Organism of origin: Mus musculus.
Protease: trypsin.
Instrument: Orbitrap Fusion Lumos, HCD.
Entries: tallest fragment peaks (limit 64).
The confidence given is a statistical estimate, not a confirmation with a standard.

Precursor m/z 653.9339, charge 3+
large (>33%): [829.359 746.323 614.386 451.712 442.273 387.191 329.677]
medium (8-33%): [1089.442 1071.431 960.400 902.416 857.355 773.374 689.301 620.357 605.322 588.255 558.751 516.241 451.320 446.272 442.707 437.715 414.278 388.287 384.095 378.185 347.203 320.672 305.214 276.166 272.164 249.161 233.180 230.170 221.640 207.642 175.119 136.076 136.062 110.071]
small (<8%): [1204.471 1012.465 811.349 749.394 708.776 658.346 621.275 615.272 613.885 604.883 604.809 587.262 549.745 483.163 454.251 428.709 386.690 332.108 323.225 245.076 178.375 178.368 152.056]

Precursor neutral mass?
1958.780 Da. Working: subtract the proton mass 1.00728 from the m/z, then multiply by 3.

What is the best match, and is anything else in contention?
(tmtpro)-HTDDEMT(ph)GY(ph)VATR - 0.99

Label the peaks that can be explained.
110.071: imm H | 136.076: imm Y | 175.119: y(1) | 221.640: b(1)^2 | 245.076: internal DE | 272.164: b(2)^2 | 276.166: y(2) | 305.214: whole tag | 320.672: b(3)-H2O^2 | 329.677: b(3)^2 | 332.108: internal TDD | 347.203: y(3) | 378.185: b(4)-H2O^2 | 387.191: b(4)^2 | 414.278: a(1) | 442.273: b(1) | 442.707: b(5)-H2O^2 | 446.272: y(4) | 451.712: b(5)^2 | 558.751: b(7)-H3PO4^2 | 587.262: b(8)-H3PO4^2 | 621.275: precursor-H3PO4^3 | 658.346: b(3) | 689.301: y(5) | 708.776: b(9)-H3PO4^2 | 746.323: y(6) | 773.374: b(4) | 829.359: y(7)-H3PO4 | 902.416: b(5) | 960.400: y(8)-H3PO4 | 1089.442: y(9)-H3PO4 | 1204.471: y(10)-H3PO4

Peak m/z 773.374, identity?
What appears at m/z 773.374 is b(4), namely the first 4 residues (HTDD), charge 1+.

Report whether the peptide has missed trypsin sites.
No missed sites.